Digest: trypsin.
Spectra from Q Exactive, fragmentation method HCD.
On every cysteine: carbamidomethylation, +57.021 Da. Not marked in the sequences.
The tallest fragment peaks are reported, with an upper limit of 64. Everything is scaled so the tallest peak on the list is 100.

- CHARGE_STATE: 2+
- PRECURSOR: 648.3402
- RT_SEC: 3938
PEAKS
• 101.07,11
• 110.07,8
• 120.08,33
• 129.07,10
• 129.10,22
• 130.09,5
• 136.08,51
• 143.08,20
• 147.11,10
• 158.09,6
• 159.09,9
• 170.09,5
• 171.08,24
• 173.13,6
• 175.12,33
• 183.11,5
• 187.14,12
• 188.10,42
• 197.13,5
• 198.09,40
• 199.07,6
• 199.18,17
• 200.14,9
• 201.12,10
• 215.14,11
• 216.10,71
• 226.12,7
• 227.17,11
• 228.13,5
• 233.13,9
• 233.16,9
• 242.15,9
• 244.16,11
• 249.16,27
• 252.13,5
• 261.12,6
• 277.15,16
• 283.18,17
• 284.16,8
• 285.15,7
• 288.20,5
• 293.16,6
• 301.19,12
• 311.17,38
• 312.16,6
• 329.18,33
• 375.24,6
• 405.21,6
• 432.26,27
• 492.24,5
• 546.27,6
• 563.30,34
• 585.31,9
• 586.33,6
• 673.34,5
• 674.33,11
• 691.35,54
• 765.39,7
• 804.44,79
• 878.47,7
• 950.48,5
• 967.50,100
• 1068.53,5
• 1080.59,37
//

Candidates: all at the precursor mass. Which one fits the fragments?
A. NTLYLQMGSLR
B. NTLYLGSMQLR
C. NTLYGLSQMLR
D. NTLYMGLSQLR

The answer is A. Matching the b and y ions to the spectrum gives 12 for A, 9 for B, 8 for C and 8 for D.

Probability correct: 0.99
Peak assignments: 101.07 Q immonium, 136.08 Y immonium, 158.09 y1-NH3, 173.13 int. SL-CO, 175.12 y1, 183.11 int. SL-H2O, 187.14 int. TL-CO, 188.10 a2, 197.13 int. TL-H2O, 198.09 b2-H2O, 199.07 b2-NH3, 201.12 int. SL, 215.14 int. TL, 216.10 b2, 242.15 int. LQ, 249.16 int. LY-CO, 277.15 int. LY, 288.20 y2, 301.19 a3, 311.17 b3-H2O, 312.16 b3-NH3, 329.18 b3, 375.24 y3, 405.21 int. YLQ, 432.26 y4, 492.24 b4, 546.27 y5-NH3, 563.30 y5, 673.34 y6-H2O, 674.33 y6-NH3, 691.35 y6, 804.44 y7, 950.48 y8-NH3, 967.50 y8, 1080.59 y9